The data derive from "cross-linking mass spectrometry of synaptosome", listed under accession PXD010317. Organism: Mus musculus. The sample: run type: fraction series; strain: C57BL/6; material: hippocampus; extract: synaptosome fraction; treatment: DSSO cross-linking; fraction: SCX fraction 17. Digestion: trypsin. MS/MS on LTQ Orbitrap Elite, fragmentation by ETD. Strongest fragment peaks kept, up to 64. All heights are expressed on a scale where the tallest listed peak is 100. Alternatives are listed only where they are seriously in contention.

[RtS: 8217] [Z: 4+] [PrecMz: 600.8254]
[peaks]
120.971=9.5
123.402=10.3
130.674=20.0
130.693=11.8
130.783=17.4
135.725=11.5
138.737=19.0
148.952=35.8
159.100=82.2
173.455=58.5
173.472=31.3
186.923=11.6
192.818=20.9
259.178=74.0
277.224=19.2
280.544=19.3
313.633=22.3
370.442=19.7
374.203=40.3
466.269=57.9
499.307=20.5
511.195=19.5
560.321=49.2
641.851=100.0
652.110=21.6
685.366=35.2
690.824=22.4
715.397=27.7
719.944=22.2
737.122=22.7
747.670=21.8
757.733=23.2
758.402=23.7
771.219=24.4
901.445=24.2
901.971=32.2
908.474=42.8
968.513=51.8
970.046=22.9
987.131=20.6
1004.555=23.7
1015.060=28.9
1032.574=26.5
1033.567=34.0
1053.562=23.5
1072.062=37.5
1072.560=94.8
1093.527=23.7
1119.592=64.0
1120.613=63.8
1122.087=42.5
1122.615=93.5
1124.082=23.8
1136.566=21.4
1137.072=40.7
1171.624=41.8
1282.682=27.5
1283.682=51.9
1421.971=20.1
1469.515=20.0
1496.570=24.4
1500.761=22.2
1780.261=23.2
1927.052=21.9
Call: LQDLVSPVYSYLWTRPAVHR
Confidence in the match: 0.99
Modifications: none
Formula: C112H170N30O29
Monoisotopic mass: 2399.2750 Da
Explained intensity: 41%
Bond coverage: 10 of 19
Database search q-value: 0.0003
Source protein: Nondiscriminating glutamyl-tRNA synthetase EARS2, mitochondrial (Ears2, Q9CXJ1)
Location: 413-432
Stretches of unproven order: L4-V5, S6-Y9, L12-P16, A17-V18
Annotated peaks:
z1: 159.100
c2: 259.178
c3: 374.203
z4: 466.269
z9(2+): 560.321
z10(2+): 641.851
z11(2+): 685.366
z19(3+): 757.733
z15(2+): 908.474
c16(2+): 968.513
c9: 1032.574
c18(2+): 1053.562
z18(2+): 1072.062
z18(2+)+i: 1072.560
c10: 1119.592
c19(2+): 1122.087
c11: 1282.682